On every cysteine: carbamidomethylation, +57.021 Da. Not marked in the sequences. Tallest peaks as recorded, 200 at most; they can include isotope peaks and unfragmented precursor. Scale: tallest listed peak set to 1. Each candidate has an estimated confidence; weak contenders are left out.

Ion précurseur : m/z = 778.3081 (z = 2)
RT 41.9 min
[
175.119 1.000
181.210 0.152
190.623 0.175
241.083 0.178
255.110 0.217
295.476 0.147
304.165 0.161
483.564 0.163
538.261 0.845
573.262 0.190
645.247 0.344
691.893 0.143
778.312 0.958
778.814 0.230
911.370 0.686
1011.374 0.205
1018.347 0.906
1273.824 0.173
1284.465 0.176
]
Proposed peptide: DREEDEEDAYER [fairly high, 90%]
Elemental formula: C61H90N18O30 | Calculated monoisotopic mass: 1554.6070 Da | From protein: RNA-binding protein 25 (RBM25, P49756) | Organism: Homo sapiens | Order taken from the database: D1-R2, E3-D5, E6-D8, A9-Y10
Assigned peaks:
| m/z | ion |
|---|---|
| 175.12 | y_1 |
| 255.11 | b_2-NH3 |
| 304.17 | y_2 |
| 538.26 | y_4 |
| 645.25 | b_5 |
| 778.31 | precursor++ |
| 778.81 | precursor++ iso1 |
| 911.37 | y_7 |
| 1018.35 | b_8 |
| 1284.47 | y_10 |

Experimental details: This one is from Homo sapiens. Sample details: material: primary meningeal cells; extract: tryptic digest, total proteome. Enzymatic digestion was performed using trypsin. The mass spectrometer used for acquisition was Q Exactive HF.